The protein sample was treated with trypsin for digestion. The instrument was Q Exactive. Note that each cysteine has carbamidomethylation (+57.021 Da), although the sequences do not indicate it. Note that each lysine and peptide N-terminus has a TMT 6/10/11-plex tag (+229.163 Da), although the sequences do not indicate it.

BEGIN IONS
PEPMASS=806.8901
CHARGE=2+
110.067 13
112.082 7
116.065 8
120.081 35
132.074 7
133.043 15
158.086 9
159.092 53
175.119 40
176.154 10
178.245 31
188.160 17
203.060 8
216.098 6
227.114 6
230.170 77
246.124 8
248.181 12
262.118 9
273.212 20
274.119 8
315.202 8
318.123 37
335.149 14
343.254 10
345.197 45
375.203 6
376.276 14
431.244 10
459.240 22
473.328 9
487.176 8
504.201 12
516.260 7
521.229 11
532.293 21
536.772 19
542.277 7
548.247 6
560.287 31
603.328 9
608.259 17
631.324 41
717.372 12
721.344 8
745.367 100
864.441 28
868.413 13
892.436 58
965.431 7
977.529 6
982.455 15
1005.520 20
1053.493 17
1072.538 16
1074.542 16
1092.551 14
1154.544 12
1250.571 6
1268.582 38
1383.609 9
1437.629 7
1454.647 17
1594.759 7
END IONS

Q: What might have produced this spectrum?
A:
1. DNTANFLSWCR (99%)

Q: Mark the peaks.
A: 745.367 (b5); 230.170 (intact tag); 892.436 (b6); 159.092 (Imm-W); 345.197 (b1); 631.324 (b4); 175.119 (y1); 1268.582 (y10); 318.123 (y2-NH3); 120.081 (Imm-F); 560.287 (b3); 864.441 (a6); 459.240 (b2); 532.293 (a3); 1005.520 (b7); 608.259 (y4); 1053.493 (y8); 1074.542 (b8-H2O); 133.043 (Imm-C(cam)); 982.455 (y7); 1092.551 (b8); 335.149 (y2); 868.413 (y6); 1154.544 (y9); 504.201 (y3-NH3); 717.372 (a5); 521.229 (y3); 431.244 (a2); 262.118 (internal-NF); 603.328 (a4); 274.119 (internal-SW); 721.344 (y5); 246.124 (internal-SW-CO); 542.277 (b3-H2O); 965.431 (y7-NH3); 1250.571 (y10-H2O); 977.529 (a7); 216.098 (internal-NT); 375.203 (internal-NFL)

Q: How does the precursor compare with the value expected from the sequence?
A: The theoretical m/z is 806.8906, which gives an error of -0.6 ppm.

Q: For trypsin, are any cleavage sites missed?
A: None.

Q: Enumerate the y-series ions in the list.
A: y1, y2, y3, y4, y5, y6, y7, y8, y9 and y10.

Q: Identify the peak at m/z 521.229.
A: The peak at m/z 521.229 comes from y3, that is, the last 3 residues (WCR), charge 1+.